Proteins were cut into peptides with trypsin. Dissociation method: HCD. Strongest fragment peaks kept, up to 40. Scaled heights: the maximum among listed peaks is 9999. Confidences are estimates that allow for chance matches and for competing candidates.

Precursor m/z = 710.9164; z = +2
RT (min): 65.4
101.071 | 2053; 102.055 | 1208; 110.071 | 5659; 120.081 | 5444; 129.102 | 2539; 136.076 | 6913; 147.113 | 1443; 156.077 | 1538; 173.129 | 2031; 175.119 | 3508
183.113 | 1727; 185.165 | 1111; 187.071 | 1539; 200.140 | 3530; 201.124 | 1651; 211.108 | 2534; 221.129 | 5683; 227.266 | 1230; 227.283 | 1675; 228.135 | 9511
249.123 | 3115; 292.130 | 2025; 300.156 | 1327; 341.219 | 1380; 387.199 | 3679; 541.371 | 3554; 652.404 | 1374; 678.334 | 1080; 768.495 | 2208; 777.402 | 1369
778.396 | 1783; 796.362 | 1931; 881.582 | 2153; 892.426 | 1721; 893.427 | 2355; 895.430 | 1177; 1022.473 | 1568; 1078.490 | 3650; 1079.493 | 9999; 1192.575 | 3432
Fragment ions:
147.113	y(1) +K
541.371	y(5)
768.495	y(7) +VQ
881.582	y(8) +L
249.123	b(2) +TF
129.102	y(1)-H2O
200.140	y(2)-H2O
201.124	y(2)-NH3
652.404	y(6)-NH3
221.129	a(2)
341.219	int(QLV)
101.071	Q immonium
120.081	F immonium
136.076	Y immonium
Ranked matches: {"TFYQLVQPLLAK": "90%"}
PTMs: none
Mass error: +4.0 ppm
Intensity explained: 38%
Measured neutral mass: 1419.818 Da